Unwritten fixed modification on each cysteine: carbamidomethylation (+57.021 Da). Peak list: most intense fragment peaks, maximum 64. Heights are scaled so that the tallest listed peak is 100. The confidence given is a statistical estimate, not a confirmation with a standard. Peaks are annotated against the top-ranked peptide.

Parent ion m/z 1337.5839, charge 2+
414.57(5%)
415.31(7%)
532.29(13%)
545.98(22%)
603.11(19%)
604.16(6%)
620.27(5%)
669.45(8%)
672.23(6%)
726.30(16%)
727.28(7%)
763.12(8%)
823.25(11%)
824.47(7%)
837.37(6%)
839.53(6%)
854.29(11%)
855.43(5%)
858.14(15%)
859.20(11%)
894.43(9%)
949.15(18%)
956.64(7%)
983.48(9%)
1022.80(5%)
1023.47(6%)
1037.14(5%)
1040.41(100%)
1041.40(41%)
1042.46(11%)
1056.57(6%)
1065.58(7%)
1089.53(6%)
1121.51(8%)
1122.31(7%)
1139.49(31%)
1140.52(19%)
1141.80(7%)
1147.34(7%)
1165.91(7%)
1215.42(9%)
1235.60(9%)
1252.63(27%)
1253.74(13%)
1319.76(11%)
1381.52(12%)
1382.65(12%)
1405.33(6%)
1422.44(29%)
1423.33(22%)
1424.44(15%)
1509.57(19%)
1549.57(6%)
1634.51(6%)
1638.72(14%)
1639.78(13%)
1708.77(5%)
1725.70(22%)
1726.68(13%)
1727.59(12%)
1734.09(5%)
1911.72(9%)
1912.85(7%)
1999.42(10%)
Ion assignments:
y9	1040.41
y9 13C	1041.40
y10	1139.49
b12	1422.44
y11	1252.63
b12 13C	1423.33
y15	1725.70
b5	545.98
y10 13C	1140.52
y13	1509.57
b6	603.11
b8	949.15
y6	726.30
y14	1638.72
y4	532.29
y11 13C	1253.74
y15 13C	1726.68
y14 13C	1639.78
y12	1381.52
y12 13C	1382.65
y7	854.29
y16	1911.72
y11-17	1235.60
y8	983.48
b7	763.12
y10-18	1121.51
y5	669.45
y16^2+	956.64
y20^2+	1165.91
y16 13C	1912.85
y6 13C	727.28
b10-18	1147.34
y7-17	837.37
b14	1634.51
y9-17	1023.47
b6 13C	604.16
b12-17	1405.33
y7 13C	855.43
y15-17	1708.77
Proposed peptide: [Gln->pyro-Glu]-QTMAMGCWSEQELVGEQGHWQAK
Estimated confidence: very strong
Molecular formula: C114H168N32O37S3; Precursor mass error: +4.6 ppm; Matched intensity: 75%; Cleavages seen: 16 of 22; From protein: UDP-N-acetylmuramate--L-alanyl-gamma-D-glutamyl-meso-2,6-diaminoheptandioate ligase (mpl, P37773); Location: 228-250; Organism: Escherichia coli; Residues the ladder does not order: Q1-M3, A4-M5, W20-K23

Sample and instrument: Sample source (organism): Escherichia coli. Sample details: material: cells. Proteins were proteolysed with trypsin. Note that the data were acquired on LTQ Orbitrap Elite with CID fragmentation. Fragments were measured at unit resolution, so match them within 0.5 m/z.